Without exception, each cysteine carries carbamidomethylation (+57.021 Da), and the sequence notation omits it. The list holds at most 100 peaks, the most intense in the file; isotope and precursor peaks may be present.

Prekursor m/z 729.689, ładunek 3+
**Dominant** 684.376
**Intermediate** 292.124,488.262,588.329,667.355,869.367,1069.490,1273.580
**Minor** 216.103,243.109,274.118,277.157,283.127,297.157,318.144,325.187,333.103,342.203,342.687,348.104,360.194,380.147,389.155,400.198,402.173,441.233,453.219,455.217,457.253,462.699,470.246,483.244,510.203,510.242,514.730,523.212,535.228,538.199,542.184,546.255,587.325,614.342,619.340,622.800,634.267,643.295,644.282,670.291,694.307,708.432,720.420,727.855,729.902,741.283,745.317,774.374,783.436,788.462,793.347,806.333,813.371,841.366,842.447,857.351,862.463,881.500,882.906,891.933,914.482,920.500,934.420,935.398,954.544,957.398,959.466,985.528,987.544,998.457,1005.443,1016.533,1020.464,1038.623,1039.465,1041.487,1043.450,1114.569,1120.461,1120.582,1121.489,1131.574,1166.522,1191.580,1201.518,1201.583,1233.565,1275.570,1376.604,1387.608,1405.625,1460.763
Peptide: GFSLELSDHSEAMVPVAGQGR, confident
PTMs: none
Elemental formula: C93H147N27O32S
Protein: Low-density lipoprotein receptor-related protein 2 (Lrp2, A2ARV4)
Residues: 2076-2096
Order taken from the database: G1-S3, E5-H9, A17-G18, Q19-R21
Peaks accounted for:
m/z 243.109: int GQG
m/z 274.118: b3-H2O
m/z 292.124: b3
m/z 325.187: int PVAG
m/z 342.687: y7^2
m/z 360.194: y3
m/z 400.198: y4-NH3
m/z 488.262: y5
m/z 587.325: y6
m/z 667.355: y7-NH3
m/z 684.376: y7
m/z 783.436: y8
m/z 882.906: y17-H2O^2
m/z 891.933: y17^2
m/z 914.482: y9
m/z 985.528: y10
m/z 998.457: b20-NH3^2
m/z 1114.569: y11
m/z 1201.583: y12
m/z 1273.580: b12

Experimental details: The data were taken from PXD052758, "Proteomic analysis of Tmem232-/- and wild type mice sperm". Source species: Mus musculus. Conditions of this sample: material: sperm from caudal epididymis; time: 8 weeks old; multiplexed genotypes: Tmem232 knockout and wild type. Enzyme: trypsin. Mass spectrometer used: timsTOF Pro. These are deconvoluted peaks, so an ion of higher charge, the precursor included, can appear at its 1+ m/z.